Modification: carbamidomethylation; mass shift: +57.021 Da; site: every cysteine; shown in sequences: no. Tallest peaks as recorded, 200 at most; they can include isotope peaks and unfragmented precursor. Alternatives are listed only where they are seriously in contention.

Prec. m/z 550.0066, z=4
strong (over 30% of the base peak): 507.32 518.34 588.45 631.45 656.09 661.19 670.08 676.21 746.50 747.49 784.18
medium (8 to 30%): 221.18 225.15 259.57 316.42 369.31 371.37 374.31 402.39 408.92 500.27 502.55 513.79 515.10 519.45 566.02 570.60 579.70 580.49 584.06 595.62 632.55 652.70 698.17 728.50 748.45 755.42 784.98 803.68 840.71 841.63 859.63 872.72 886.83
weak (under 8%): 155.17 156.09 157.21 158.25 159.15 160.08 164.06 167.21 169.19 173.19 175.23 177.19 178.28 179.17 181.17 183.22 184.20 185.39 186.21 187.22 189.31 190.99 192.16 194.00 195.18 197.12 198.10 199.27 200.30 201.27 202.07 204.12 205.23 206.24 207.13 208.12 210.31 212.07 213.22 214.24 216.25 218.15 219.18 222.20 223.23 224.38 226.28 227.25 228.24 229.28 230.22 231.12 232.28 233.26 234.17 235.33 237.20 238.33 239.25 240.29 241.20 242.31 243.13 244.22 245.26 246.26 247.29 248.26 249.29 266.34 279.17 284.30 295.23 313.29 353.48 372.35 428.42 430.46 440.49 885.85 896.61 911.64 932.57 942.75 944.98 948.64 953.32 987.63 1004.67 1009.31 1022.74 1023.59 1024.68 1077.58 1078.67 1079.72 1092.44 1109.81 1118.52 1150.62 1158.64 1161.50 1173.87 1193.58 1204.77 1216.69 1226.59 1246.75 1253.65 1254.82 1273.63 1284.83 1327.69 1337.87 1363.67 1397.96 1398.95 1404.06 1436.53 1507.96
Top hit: not identified
Measured neutral mass: 2195.997 Da

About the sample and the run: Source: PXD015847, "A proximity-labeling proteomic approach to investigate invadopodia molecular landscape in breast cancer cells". The material is from Homo sapiens. Conditions of this sample: strain: MDA-MB-231; material: cells; extract: avidin pulldown of biotinylated proteins. Enzymatic digestion was performed using trypsin. The spectra were recorded on LTQ Orbitrap Velos. The fragment scans are low resolution (about ±0.5 m/z).